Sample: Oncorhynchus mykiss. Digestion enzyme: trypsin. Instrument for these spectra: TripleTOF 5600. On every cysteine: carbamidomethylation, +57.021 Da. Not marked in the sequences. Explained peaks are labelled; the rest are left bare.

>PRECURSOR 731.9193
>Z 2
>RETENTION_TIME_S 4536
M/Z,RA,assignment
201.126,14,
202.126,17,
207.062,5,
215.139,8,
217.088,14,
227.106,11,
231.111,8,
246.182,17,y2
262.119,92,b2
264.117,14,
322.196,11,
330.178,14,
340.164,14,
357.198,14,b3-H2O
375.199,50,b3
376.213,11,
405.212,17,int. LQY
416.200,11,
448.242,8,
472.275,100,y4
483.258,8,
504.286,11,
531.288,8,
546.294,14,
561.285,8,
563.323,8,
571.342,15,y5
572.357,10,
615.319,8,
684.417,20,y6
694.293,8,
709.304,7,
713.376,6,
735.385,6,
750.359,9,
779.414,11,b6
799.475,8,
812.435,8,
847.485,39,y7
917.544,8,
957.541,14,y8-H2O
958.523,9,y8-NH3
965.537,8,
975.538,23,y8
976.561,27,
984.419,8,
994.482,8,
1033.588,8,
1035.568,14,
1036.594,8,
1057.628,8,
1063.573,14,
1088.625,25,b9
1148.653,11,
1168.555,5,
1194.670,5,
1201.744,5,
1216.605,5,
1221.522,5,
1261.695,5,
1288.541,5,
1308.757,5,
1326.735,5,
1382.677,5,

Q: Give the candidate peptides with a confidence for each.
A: FNLLQYIVPEVK
Conf.: firm, 99%

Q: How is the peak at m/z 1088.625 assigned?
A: You are looking at b9 at m/z 1088.625, which corresponds to the first 9 residues (FNLLQYIVP), charge 1+.